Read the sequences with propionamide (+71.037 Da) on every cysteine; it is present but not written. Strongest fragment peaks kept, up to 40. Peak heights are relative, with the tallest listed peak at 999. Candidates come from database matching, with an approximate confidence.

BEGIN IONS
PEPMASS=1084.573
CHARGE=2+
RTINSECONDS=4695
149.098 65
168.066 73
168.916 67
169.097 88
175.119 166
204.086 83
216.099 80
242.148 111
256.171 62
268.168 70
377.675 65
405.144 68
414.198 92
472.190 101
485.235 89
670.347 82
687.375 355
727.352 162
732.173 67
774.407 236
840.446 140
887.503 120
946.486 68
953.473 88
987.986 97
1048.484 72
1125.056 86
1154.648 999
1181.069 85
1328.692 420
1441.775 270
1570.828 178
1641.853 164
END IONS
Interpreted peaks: [(175.119, "y1"), (216.099, "SQ internal"), (242.148, "QL internal"), (414.198, "b5"), (670.347, "y6-NH3"), (687.375, "y6"), (727.352, "b8"), (774.407, "y7"), (840.446, "b9"), (887.503, "y8"), (1154.648, "y11"), (1328.692, "y12"), (1441.775, "y13"), (1570.828, "y14"), (1641.853, "y15")]
First choice: LGDAGLAELCPGLLSPSSQLR - near certain, 99%
PTMs: only the fixed ones | Calculated monoisotopic mass: 2167.1307 Da

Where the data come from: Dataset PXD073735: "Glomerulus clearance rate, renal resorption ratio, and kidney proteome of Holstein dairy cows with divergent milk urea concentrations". The biological source of the sample is Bos taurus. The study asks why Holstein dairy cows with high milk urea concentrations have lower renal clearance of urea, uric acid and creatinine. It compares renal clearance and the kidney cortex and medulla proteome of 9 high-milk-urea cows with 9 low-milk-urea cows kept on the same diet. Recorded for this sample: strain: German Holstein; material: kidney cortex and medulla; medium: total mixed ration, 15% crude protein. The protease used was trypsin. Spectrometer: Q Exactive HF.